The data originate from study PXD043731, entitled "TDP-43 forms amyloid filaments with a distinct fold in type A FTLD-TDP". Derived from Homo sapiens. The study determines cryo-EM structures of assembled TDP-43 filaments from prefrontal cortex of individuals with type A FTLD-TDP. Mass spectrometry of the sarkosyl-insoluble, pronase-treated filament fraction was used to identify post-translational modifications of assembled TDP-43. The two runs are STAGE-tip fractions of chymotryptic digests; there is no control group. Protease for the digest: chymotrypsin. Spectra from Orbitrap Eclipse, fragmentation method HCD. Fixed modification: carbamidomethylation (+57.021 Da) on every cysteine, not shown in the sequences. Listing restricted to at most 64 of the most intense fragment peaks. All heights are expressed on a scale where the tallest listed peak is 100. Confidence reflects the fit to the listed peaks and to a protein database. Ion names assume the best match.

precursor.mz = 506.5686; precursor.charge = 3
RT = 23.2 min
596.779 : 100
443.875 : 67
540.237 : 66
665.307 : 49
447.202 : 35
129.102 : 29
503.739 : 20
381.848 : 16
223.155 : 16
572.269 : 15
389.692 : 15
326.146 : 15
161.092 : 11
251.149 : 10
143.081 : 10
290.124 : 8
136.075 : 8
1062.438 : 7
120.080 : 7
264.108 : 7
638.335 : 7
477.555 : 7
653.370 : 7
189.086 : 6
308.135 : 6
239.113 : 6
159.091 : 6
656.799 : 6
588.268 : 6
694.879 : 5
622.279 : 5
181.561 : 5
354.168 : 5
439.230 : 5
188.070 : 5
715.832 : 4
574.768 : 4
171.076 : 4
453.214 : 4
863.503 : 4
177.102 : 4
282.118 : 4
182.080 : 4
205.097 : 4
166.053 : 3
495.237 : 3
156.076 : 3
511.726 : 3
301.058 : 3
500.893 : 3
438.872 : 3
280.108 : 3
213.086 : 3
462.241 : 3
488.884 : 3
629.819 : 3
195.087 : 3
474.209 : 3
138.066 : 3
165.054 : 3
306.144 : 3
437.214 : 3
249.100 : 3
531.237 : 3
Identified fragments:
205.097 → y1+
306.144 → y2+
462.241 → y3+
622.279 → y4+
389.692 → y5++
447.202 → y6++
511.726 → y7++
540.237 → y8++
596.779 → y9++
665.307 → y10++
443.875 → y10+++
715.832 → y11++
477.555 → y11+++
189.086 → b2+
326.146 → b3+
439.230 → b4+
1062.438 → y8-NH3+
531.237 → y8-H2O++
588.268 → y9-NH3++
656.799 → y10-NH3++
171.076 → b2-H2O+
308.135 → b3-H2O+
161.092 → a2+
500.893 → p-NH3+++
223.155 → internal-HI-CO
239.113 → internal-TH
251.149 → internal-HI
437.214 → internal-HIGE
159.091 → immonium W
Putative peptide: STHIGEDRCRTW
Conf.: confident
Mods: only the fixed ones
Elemental formula: C62H96N22O21S
Error: -0.1 ppm
Protein: LETM1 domain-containing protein 1 (LETMD1, Q6P1Q0)
Position in protein: 314-325
Taxon: Homo sapiens
Measured neutral mass: 1516.684 Da